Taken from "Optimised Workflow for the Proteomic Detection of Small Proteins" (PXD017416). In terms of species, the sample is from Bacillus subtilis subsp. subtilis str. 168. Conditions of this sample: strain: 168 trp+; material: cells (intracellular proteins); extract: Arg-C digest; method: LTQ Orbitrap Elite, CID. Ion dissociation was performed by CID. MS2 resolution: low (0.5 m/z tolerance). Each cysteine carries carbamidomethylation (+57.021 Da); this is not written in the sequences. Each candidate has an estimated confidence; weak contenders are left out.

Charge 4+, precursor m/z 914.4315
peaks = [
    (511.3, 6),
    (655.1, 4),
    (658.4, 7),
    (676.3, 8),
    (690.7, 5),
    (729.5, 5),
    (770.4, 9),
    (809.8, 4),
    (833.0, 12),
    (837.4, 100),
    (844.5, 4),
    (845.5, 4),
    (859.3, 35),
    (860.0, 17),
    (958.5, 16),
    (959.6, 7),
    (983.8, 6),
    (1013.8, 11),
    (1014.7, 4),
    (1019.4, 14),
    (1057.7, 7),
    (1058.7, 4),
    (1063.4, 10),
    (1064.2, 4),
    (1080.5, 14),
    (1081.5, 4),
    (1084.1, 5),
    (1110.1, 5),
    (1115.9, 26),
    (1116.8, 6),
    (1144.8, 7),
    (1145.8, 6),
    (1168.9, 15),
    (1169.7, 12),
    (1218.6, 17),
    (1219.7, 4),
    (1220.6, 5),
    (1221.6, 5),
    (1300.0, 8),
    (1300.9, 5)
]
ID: FYPGEEKNDPELAKAFAELADVYVNDAFGAAHR (confidence 90%)
PTMs: none
Formula: C166H240N42O52
Precursor mass error: -12.5 ppm
Explained intensity: 35%
Bonds covered: 9 of 32
From protein: Phosphoglycerate kinase (pgk, P40924)
Residues the ladder does not order: F1-D9, P10-D21, G29-R33
Labelled peaks: 511.3 y5+; 658.4 y6+; 729.5 y7+; 844.5 y8+; 958.5 y9+; 1057.7 y10+; 1220.6 y11+; 859.3 y24+++; 1080.5 b9+; 1168.9 b21++; 1063.4 b9-NH3+; 1019.4 y19++ or b18++; 959.6 y9+ iso1; 1058.7 y10+ iso1; 1081.5 b9+ iso1; 1221.6 y11+ iso1